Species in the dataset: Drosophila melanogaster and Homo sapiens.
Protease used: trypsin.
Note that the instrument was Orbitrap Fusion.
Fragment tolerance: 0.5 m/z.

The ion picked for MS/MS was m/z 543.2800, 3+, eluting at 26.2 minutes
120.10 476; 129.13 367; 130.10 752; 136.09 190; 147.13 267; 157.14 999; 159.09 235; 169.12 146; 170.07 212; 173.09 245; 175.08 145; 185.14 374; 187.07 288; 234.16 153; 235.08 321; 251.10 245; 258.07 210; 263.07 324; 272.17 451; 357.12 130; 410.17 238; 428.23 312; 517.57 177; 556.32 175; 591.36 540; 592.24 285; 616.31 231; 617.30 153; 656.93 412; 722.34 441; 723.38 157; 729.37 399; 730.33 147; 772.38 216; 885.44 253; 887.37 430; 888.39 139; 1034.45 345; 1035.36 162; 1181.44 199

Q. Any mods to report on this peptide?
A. None to report.

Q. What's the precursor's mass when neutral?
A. 1626.818 Da, from (m/z − 1.00728) × 3.

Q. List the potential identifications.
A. ALMMFFDSEKPALK
Confidence in the match: confident, 99%
Next best: none

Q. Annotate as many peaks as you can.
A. y1 +K = 147.13; y4 +PAL = 428.23; y5 +K = 556.32; y7 +SE = 772.38; y7^3+ = 258.07; y8 +D = 887.37; y9 +F = 1034.45; y9^2+ = 517.57; y10 +F = 1181.44; y10^2+ = 591.36; y11^2+ +M = 656.93; y12^2+ +M = 722.34; b2 +AL = 185.14; y1-18 = 129.13; y4-18 = 410.17; a2 = 157.14; immonium F = 120.10; y8 isotope = 888.39; y9 isotope = 1035.36

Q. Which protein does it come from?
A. Protein mini spindles (msps, Q9VEZ3, Drosophila melanogaster), residues 783 to 796 (not unique: other genes encoding it, 1).

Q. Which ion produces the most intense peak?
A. The ion a2 accounts for m/z 157.14: the first 2 residues (AL), charge 1+, minus CO.

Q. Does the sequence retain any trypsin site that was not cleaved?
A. Count: 0.